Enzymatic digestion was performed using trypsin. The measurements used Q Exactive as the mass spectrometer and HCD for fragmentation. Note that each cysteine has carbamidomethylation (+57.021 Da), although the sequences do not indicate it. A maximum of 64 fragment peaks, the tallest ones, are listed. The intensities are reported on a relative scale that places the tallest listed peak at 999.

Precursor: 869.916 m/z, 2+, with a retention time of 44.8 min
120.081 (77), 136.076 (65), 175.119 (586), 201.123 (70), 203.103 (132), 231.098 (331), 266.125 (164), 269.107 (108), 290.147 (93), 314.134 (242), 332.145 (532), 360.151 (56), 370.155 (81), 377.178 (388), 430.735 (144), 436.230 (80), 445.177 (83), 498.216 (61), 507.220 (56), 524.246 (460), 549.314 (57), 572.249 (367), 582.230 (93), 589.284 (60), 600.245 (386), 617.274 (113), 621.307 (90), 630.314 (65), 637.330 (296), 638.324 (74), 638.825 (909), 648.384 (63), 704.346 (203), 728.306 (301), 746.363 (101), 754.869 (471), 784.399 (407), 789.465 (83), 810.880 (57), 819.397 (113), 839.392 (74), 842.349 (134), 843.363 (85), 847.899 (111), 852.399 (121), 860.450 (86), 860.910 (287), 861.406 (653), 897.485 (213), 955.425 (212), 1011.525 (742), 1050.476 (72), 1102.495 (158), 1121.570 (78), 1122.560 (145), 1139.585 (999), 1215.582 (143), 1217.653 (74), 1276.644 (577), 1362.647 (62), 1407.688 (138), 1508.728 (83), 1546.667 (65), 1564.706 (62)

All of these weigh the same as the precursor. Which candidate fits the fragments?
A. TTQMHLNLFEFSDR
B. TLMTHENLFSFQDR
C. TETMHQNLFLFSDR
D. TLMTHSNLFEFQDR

C: TETMHQNLFLFSDR. Ion matches (b and y): 9 for A, 4 for B, 26 for C and 4 for D.

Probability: 99%
Peaks accounted for: 175.119 -> y1; 290.147 -> y2; 377.178 -> y3; 524.246 -> y4; 637.330 -> y5; 784.399 -> y6; 897.485 -> y7; 1011.525 -> y8; 1139.585 -> y9; 1276.644 -> y10; 638.825 -> y10++; 1407.688 -> y11; 704.346 -> y11++; 1508.728 -> y12; 754.869 -> y12++; 819.397 -> y13++; 231.098 -> b2; 332.145 -> b3; 600.245 -> b5; 728.306 -> b6; 842.349 -> b7; 955.425 -> b8; 1102.495 -> b9; 1215.582 -> b10; 1362.647 -> b11; 1564.706 -> b13; 360.151 -> y3-NH3; 507.220 -> y4-NH3; 1121.570 -> y9-H2O; 1122.560 -> y9-NH3; 630.314 -> y10-NH3++; 746.363 -> y12-NH3++; 810.880 -> y13-NH3++; 314.134 -> b3-H2O; 445.177 -> b4-H2O; 582.230 -> b5-H2O; 203.103 -> a2; 572.249 -> a5; 860.910 -> p-H2O++; 861.406 -> p-NH3++; 266.125 -> internal HQ; 269.107 -> internal MH; 370.155 -> internal TMH; 498.216 -> internal TMHQ; 120.081 -> immonium F